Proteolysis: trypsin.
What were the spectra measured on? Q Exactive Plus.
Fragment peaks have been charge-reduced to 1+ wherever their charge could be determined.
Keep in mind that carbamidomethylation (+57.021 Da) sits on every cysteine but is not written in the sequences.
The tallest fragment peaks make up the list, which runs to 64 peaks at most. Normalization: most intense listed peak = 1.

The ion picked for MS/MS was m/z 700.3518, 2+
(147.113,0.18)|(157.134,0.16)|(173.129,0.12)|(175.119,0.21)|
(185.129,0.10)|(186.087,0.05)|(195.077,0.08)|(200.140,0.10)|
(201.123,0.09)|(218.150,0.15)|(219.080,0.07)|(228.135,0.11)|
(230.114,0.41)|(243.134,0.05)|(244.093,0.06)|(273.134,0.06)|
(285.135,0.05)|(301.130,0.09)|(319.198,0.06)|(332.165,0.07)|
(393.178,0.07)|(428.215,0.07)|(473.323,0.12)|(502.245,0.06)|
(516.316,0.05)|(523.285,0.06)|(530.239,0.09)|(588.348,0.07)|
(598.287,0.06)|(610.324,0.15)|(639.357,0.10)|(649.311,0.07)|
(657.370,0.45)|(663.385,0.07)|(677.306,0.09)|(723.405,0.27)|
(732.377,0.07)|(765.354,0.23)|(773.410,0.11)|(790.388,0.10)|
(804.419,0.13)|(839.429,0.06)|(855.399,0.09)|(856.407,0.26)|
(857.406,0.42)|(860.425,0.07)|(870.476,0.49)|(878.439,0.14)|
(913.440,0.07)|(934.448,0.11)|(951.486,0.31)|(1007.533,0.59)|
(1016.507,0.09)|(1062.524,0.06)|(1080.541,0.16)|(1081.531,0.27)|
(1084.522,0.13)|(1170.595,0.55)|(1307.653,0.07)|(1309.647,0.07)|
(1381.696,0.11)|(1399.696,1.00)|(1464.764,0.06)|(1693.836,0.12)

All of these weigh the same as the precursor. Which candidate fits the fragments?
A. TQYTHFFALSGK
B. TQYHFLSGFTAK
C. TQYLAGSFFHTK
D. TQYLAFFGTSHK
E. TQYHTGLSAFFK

TQYHFLSGFTAK, listed as B.

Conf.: secure, 99%
Matched peaks:
m/z 147.113: y1
m/z 200.140: y2-H2O
m/z 201.123: y2-NH3
m/z 218.150: y2
m/z 230.114: b2
m/z 319.198: y3
m/z 393.178: b3
m/z 502.245: a4
m/z 523.285: y5
m/z 530.239: b4
m/z 610.324: y6
m/z 649.311: a5
m/z 677.306: b5
m/z 723.405: y7
m/z 790.388: b6
m/z 870.476: y8
m/z 934.448: b8
m/z 1007.533: y9
m/z 1170.595: y10
m/z 1399.696: parent